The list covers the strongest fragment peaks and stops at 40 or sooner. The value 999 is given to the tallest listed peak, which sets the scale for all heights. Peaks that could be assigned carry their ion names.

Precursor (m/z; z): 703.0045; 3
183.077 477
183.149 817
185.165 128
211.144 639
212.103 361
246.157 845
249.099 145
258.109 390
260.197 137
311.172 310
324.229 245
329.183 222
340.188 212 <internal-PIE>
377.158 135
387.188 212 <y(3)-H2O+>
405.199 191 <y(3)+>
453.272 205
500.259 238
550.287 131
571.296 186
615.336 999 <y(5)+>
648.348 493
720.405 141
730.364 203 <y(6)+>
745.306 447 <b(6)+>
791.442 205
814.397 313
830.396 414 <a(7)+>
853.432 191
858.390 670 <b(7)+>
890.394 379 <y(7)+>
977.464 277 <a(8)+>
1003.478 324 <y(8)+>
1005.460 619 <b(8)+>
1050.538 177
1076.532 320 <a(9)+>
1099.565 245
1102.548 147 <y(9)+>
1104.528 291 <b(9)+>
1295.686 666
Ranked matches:
1. NNDRMNLFVLC[+57.0215]DPIEEK | 99%
Elemental formula: C89H143N25O30S2; Calculated mass: 2105.9874 Da; Precursor error: +2.0 ppm; Explained intensity: 42%; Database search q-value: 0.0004; From protein: Oxidoreductase, NAD-binding domain protein (wlbA, D5RFG6); Location: 23-39; Taxon: Fusobacterium nucleatum; Order taken from the database: N1-N6, P13-I14, E15-K17

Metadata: Sample: Fusobacterium nucleatum subsp. nucleatum ATCC 23726. Conditions of this sample: strain: ATCC 23726; material: cells; genome: NZ_CP028109.1. Digestion enzyme: trypsin. Acquired on Orbitrap Fusion with HCD.